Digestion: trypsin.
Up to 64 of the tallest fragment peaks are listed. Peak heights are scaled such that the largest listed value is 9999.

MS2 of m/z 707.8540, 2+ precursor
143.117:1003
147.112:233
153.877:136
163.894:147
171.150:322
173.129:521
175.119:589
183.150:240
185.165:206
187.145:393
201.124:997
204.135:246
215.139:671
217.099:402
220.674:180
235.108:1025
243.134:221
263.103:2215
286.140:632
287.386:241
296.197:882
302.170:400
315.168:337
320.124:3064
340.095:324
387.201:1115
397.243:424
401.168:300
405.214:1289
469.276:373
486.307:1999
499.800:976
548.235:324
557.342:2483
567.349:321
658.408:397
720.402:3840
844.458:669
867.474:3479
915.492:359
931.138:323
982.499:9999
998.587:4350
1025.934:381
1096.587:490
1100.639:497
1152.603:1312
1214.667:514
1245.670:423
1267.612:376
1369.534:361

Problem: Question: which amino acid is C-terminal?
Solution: Arginine, symbol R.

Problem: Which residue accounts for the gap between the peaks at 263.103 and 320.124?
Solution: For a gap of 57.021, the match is glycine (G), with residue mass 57.021.

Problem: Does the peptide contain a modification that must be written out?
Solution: No modifications to list.

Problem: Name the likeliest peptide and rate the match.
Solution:
- FDGIDFYAPITR, probability 99%

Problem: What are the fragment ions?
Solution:
- y1, 175.119
- int. IT-CO, 187.145
- int. IT, 215.139
- a2, 235.108
- b2, 263.103
- int. DGI, 286.140
- b3, 320.124
- int. DGID, 401.168
- y4-NH3, 469.276
- y4, 486.307
- b5, 548.235
- y5, 557.342
- y6, 720.402
- y7, 867.474
- y8, 982.499
- y10, 1152.603

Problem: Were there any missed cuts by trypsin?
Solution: It has none.

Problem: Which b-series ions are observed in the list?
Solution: b2, b3 and b5.